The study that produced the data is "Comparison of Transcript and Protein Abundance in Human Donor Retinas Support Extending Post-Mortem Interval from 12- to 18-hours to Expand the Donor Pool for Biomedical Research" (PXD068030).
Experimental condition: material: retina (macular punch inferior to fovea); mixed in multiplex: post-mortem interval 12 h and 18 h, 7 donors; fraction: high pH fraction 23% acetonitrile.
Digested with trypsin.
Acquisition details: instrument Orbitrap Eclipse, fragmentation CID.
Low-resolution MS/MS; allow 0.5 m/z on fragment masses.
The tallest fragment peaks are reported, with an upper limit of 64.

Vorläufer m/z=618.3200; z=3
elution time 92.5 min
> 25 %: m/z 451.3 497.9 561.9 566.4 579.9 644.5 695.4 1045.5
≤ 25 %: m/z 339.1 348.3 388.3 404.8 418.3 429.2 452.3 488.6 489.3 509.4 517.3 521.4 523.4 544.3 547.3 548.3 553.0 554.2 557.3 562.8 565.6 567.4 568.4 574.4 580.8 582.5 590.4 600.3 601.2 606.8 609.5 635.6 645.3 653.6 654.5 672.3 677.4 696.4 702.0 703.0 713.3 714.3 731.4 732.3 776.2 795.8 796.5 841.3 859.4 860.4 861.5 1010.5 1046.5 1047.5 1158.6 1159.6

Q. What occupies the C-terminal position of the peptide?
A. K, that is, lysine.

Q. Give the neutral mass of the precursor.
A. 1851.938 Da, i.e. (m/z − 1.00728) × 3.

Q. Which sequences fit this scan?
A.
1) TAMDQALQWLEDK[TMTpro]: firm, 99%

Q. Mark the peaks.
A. b10(2+) (579.9), y2 (566.4), y3 (695.4), y6(2+) (561.9), y5(2+) (497.9), y1 (451.3), b11(2+) (644.5), b9 (1045.5), b8 (859.4), b6-H2O (600.3), b5 (547.3), b7 (731.4), y3 M+1 (696.4), b9(2+) (523.4), y2 M+1 (567.4), b9 M+1 (1046.5), y4(2+) (404.8), b12(2+) (702.0), b8 M+1 (860.4), y6-H2O(2+) (553.0), y3(2+) (348.3), b10 (1158.6), y3-H2O (677.4), b10 M+1 (1159.6), b7 M+1 (732.3), y1 M+1 (452.3), b7-H2O (713.3)

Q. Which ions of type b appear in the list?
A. b5, b7, b8, b9, b10, b11 and b12.

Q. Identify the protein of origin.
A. Glutathione S-transferase theta-2B (GSTT2B, P0CG30), residues 137 to 149; the same sequence is also encoded elsewhere (other genes: 1).

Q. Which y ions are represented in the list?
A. y1, y2, y3, y4, y5 and y6.

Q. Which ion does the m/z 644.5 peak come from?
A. Identity of m/z 644.5: b11(2+) - the first 11 residues (TAMDQALQWLE), charge 2+.